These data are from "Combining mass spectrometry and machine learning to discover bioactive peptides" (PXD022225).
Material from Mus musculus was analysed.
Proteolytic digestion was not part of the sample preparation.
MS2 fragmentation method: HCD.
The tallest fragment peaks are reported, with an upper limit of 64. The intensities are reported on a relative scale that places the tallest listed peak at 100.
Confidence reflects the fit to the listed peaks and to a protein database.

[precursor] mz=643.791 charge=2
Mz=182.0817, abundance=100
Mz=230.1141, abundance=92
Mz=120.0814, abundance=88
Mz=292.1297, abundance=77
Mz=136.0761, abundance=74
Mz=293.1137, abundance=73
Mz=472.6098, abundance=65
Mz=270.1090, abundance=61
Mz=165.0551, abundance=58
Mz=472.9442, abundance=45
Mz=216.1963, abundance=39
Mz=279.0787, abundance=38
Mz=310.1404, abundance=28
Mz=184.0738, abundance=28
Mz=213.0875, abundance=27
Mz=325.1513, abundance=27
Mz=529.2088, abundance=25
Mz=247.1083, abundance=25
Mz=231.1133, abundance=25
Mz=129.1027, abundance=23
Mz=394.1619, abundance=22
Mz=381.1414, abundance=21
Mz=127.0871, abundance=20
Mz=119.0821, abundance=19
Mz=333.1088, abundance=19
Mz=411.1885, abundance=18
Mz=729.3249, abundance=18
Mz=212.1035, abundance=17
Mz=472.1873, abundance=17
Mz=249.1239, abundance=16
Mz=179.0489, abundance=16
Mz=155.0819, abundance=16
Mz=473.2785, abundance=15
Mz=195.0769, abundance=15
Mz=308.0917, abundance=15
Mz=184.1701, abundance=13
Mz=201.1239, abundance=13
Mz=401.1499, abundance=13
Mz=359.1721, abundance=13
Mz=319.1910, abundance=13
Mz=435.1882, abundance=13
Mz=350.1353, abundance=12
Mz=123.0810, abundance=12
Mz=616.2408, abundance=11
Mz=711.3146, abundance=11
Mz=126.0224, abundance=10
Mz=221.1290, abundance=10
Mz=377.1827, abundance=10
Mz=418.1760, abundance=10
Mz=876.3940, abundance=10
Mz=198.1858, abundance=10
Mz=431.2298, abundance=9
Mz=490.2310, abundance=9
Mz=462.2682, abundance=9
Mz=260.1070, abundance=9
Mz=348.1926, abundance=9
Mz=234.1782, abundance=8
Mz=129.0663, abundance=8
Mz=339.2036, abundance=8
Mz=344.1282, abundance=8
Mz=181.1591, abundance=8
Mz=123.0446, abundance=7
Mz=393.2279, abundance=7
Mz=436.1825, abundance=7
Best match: GPDMQSLFTQY (confidence 99%)
Modified residues: none; Formula: C57H83N13O19S; Calculated monoisotopic mass: 1285.5649 Da; Share of listed intensity explained: 46%; Cleavages seen: 9 of 10; From protein: Apolipoprotein A-II (Apoa2, P09813); Position in protein: 27-37; Residues whose order the peaks leave open: G1-P2
Fragment matches: 120.0814 (imm. F), 127.0871 (a2), 136.0761 (imm. Y), 155.0819 (b2), 182.0817 (y1), 270.1090 (b3), 292.1297 (y2-H2O), 293.1137 (y2-NH3), 310.1404 (y2), 344.1282 (int PDM), 348.1926 (int SLF), 359.1721 (int FTQ-H2O), 377.1827 (int FTQ), 394.1619 (y3-NH3), 401.1499 (b4), 411.1885 (y3), 472.1873 (int PDMQ), 529.2088 (b5), 616.2408 (b6), 711.3146 (b7-H2O), 729.3249 (b7), 876.3940 (b8)